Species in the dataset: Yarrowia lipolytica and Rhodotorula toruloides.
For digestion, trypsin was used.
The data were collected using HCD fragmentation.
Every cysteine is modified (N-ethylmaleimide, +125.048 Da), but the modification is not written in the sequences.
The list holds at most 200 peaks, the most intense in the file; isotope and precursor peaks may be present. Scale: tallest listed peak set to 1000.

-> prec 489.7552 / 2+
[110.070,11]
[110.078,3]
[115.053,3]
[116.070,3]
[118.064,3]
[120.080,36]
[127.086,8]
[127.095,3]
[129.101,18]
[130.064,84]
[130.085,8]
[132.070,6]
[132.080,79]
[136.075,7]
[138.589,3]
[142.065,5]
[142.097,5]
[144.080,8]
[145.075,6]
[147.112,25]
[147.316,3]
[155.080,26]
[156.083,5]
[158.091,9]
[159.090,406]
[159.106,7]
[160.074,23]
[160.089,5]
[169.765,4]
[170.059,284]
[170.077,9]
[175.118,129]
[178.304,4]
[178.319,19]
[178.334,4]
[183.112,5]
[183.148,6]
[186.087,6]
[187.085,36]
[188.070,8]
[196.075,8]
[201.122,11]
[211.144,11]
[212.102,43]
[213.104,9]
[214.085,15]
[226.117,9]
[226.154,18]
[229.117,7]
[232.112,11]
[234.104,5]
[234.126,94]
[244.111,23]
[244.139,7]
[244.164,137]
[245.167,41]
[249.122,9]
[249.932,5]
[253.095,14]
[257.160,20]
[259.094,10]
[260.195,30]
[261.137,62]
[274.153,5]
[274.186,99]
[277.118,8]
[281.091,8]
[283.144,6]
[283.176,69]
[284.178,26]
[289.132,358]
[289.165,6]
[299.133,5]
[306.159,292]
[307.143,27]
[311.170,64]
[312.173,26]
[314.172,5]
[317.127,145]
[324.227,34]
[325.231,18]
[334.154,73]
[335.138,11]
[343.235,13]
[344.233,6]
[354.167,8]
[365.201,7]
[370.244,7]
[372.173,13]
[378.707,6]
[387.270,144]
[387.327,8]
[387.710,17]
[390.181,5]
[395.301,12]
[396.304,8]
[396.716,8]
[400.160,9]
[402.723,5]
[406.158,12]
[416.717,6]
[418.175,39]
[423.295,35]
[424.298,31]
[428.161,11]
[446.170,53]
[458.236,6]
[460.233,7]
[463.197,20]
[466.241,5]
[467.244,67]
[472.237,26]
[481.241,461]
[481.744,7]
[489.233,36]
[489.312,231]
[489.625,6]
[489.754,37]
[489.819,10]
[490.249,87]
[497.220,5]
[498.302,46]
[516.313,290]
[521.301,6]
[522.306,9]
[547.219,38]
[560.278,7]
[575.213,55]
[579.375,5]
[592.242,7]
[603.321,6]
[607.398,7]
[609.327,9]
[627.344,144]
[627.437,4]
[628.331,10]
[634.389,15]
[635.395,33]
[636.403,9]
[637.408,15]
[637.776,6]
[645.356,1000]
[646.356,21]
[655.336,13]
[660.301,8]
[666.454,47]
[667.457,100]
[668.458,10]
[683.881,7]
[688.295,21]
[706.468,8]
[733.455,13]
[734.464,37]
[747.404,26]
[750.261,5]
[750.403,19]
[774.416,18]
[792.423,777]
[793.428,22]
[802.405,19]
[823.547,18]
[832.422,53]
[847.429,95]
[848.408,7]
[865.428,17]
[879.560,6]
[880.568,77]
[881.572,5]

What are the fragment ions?
y1 +R = 175.118; y2 +V = 274.186; y3 +I = 387.270; y4 +E = 516.313; y5 +E = 645.356; y6 +F = 792.423; y6^2 = 396.716; b2 +WF = 334.154; b3 +E = 463.197; b4 +E = 592.242; y1-NH3 = 158.091; y2-NH3 = 257.160; y3-NH3 = 370.244; y4-H2O = 498.302; y5-H2O = 627.344; y5-NH3 = 628.331; y5-H2O^2 = 314.172; y6-H2O = 774.416; y6-H2O^2 = 387.710; a2 = 306.159; p-NH3^2 = 481.241; p^2 = 489.754; internal FE-CO = 249.122; internal EE = 259.094; internal FE = 277.118; internal EEI-H2O = 354.167; internal EEI = 372.173; internal FEE = 406.158; immonium F = 120.080; immonium W = 159.090; p-NH3^2+i = 481.744; y5+i = 646.356; y6+i = 793.428

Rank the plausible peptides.
WFEEIVR [secure, 99%]

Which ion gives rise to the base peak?
Assignment for m/z 645.356: y5, i.e. the last 5 residues (EEIVR), charge 1+.